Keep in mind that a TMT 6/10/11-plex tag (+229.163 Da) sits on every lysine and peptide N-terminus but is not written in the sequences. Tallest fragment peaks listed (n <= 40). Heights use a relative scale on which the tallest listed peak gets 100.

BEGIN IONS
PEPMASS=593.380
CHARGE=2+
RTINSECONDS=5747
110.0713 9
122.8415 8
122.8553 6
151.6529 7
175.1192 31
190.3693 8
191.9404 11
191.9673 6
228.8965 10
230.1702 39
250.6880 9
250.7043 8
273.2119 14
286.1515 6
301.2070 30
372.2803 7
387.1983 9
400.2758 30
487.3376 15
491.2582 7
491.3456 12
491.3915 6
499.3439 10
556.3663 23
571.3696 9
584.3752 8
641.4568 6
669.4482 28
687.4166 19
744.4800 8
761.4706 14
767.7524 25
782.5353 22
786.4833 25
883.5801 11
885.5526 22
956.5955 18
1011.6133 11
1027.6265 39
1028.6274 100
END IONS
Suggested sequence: AVVGILTQR (0.99)
Molecular formula: C50[13C]4H97N14[15N]O14; Intensity explained: 50%; Bonds covered: 8 of 8; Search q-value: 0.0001; From protein: DNA topoisomerase 4 subunit A (parC, A0A5P5ZBG5); Location: 708-716; Species: Lacticaseibacillus rhamnosus; Residues the ladder does not order: none
Fragment matches: 175.1192: y1, 230.1702: whole tag, 273.2119: a1, 286.1515: y2-NH3, 301.2070: b1, 372.2803: a2, 387.1983: y3-NH3, 400.2758: b2, 499.3439: b3, 556.3663: b4, 584.3752: parent-H2O++, 641.4568: a5, 669.4482: b5, 687.4166: y6, 782.5353: b6, 786.4833: y7, 883.5801: b7, 885.5526: y8

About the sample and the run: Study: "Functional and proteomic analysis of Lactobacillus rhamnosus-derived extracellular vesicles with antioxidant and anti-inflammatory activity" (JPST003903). Source organism: Lacticaseibacillus rhamnosus. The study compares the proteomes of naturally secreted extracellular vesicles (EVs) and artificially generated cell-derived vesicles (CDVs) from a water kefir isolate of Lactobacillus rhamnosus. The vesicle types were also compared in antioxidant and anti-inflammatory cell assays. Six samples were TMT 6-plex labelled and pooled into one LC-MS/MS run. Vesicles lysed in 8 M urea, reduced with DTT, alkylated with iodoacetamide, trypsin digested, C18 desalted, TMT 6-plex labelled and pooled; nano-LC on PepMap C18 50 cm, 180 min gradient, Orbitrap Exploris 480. Experimental condition: strain: BS-Pro-8 (KCTC 15876BP); material: bacterial vesicles (extracellular vesicles and cell-derived vesicles, pooled); method: TMT 6-plex, nano-LC C18, Orbitrap Exploris 480; tmt channels: extracellular vesicles and cell-derived vesicles. Protease: trypsin. Note that fragmentation was by HCD.